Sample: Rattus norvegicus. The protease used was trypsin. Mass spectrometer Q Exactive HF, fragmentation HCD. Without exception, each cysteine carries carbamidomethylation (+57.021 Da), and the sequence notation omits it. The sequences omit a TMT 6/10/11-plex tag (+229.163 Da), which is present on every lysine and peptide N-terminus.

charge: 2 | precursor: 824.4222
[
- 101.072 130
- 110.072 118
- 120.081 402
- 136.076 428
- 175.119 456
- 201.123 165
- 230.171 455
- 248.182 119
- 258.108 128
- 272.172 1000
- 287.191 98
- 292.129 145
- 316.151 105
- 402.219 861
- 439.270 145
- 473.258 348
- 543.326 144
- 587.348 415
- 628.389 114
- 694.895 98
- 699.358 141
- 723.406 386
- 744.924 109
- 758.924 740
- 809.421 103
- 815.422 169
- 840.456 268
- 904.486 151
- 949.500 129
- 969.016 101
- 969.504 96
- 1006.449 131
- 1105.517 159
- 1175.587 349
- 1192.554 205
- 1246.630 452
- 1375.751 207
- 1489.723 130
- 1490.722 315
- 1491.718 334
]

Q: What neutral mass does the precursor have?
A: The calculation (m/z − 1.00728) × 2 returns 1646.830 Da.

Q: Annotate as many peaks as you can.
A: 120.081 = imm. F; 175.119 = y1; 230.171 = tag ion; 287.191 = b1; 402.219 = b2; 439.270 = y4-NH3; 473.258 = b3; 543.326 = y5; 699.358 = b5; 815.422 = prec-H2O²⁺; 949.500 = y8; 1006.449 = b7; 1105.517 = b8; 1175.587 = y10; 1192.554 = b9; 1246.630 = y11

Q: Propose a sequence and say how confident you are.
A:
* GDAPECFVSPLAR	99%